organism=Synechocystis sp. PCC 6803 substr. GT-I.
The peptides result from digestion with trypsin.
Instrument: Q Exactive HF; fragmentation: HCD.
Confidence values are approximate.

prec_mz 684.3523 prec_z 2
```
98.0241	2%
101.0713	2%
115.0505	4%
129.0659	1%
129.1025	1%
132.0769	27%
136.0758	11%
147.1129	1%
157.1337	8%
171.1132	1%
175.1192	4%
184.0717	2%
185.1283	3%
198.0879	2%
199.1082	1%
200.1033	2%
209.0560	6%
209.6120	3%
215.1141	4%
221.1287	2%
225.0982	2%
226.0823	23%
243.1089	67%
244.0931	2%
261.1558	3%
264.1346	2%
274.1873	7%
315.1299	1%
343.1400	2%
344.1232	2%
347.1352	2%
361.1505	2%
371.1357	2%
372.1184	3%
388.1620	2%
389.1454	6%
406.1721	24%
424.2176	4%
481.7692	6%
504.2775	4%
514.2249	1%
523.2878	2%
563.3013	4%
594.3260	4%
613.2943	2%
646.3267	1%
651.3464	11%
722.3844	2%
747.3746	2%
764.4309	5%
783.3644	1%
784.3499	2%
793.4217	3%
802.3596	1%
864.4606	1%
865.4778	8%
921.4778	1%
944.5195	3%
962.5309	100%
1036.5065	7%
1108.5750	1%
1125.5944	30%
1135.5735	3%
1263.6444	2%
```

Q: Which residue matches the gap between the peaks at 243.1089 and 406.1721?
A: A difference of 163.0632 is observed; it matches tyrosine (Y), residue mass 163.0633.

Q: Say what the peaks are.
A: y1 +R (175.1192), y2 +V (274.1873), y4 +TE (504.2775), y5 +F (651.3464), y6 +L (764.4309), y7 +T (865.4778), y8 +P (962.5309), y8++ (481.7692), y9 +Y (1125.5944), y9++ (563.3013), b2 +NQ (243.1089), b3 +Y (406.1721), y8-H2O (944.5195), y9-NH3 (1108.5750), b2-H2O (225.0982), b2-NH3 (226.0823), b3-H2O (388.1620), b3-NH3 (389.1454), a2 (215.1141), int. PT-CO (171.1132), int. PT (199.1082), Q immonium (101.0713), Y immonium (136.0758)

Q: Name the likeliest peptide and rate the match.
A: NQYPTLFTEVR
Match probability: 0.99
Alternatives: none in contention